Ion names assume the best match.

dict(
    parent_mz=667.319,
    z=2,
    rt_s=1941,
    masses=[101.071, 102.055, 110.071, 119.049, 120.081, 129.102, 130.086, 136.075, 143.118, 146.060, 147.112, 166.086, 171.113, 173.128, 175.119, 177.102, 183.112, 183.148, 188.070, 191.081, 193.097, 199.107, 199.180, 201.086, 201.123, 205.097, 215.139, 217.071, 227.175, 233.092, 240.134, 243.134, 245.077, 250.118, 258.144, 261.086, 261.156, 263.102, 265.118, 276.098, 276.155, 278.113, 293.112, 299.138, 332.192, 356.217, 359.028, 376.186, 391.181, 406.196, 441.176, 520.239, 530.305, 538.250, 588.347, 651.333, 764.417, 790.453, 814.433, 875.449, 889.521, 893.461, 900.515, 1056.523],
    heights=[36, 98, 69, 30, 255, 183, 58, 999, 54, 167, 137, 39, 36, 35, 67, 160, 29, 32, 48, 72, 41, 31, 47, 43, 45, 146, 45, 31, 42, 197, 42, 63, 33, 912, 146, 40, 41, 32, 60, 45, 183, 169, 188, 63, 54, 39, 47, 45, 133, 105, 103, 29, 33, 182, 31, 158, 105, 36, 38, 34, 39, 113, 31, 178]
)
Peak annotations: 147.112 = y1+ +K | 276.155 = y2+ +E | 391.181 = y3+ +D | 538.250 = y4+ +F | 651.333 = y5+ +L | 764.417 = y6+ +I | 893.461 = y7+ +E | 1056.523 = y8+ +Y | 278.113 = b2+ +NY | 441.176 = b3+ +Y | 129.102 = y1-H2O+ | 130.086 = y1-NH3+ | 258.144 = y2-H2O+ | 520.239 = y4-H2O+ | 875.449 = y7-H2O+ | 261.086 = b2-NH3+ | 250.118 = a2+ | 199.180 = internal-IL-CO | 215.139 = internal-EI-CO | 227.175 = internal-IL | 243.134 = internal-EI | 245.077 = internal-DE | 263.102 = internal-FD | 265.118 = internal-YE-CO | 293.112 = internal-YE | 356.217 = internal-EIL | 376.186 = internal-LFD | 406.196 = internal-YEI | 102.055 = imm. E | 120.081 = imm. F | 136.075 = imm. Y
Proposed peptide: NYYEILFDEK
Assignment confidence: 99%
Lower-ranked matches: none close
Modified residues: none
Formula: C63H88N12O20
Theoretical neutral mass: 1332.6238 Da
Backbone bonds with an ion: 8 of 9
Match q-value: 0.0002
Precursor neutral mass: 1332.623 Da

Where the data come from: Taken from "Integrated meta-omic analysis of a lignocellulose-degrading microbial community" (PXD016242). Enzyme used for proteolysis: trypsin. How were the spectra acquired? On Q Exactive, using HCD.